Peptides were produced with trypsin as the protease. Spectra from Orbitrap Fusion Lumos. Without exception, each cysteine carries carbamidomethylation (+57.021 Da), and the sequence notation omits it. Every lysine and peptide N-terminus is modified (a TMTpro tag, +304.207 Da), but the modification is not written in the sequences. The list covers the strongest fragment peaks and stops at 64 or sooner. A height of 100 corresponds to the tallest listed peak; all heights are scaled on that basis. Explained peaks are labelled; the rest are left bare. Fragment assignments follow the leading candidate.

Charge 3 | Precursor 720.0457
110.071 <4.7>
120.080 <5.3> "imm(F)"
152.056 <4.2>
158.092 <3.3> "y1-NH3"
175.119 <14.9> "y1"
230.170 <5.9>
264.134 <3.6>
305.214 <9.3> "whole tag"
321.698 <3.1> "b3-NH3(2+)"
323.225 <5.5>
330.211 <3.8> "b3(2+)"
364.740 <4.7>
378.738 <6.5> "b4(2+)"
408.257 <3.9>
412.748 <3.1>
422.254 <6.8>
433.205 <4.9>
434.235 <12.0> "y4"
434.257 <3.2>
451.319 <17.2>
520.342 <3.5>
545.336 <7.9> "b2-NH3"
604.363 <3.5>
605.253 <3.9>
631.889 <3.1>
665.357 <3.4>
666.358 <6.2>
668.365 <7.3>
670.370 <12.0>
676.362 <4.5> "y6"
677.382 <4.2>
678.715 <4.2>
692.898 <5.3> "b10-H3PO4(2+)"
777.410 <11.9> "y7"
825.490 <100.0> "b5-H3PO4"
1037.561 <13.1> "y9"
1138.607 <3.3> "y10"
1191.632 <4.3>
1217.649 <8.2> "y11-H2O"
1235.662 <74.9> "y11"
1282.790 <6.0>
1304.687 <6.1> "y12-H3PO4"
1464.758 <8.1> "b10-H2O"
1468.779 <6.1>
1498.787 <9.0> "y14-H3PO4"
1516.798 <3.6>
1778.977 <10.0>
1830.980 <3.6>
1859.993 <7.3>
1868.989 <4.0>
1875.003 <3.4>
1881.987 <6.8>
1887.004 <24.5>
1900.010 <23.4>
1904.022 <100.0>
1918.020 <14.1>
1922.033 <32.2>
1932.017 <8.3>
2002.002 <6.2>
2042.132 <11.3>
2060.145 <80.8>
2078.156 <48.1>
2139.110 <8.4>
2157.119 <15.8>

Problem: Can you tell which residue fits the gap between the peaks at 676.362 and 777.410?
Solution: A gap of 101.048 fits threonine (T), residue mass 101.048.

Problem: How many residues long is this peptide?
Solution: Number of residues: 16.

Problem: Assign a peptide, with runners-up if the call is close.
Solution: TRPPS[+79.9663]PTFITIESTAR
Confidence in the match: firm, 98%

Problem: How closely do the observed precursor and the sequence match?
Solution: The calculated m/z equals 720.0458; accordingly, the error equals -0.1 ppm.

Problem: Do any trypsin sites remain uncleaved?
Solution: No missed cleavages.

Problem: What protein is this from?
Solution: Xin actin-binding repeat-containing protein 2 (Xirp2, Q4U4S6), residues 2856 to 2871.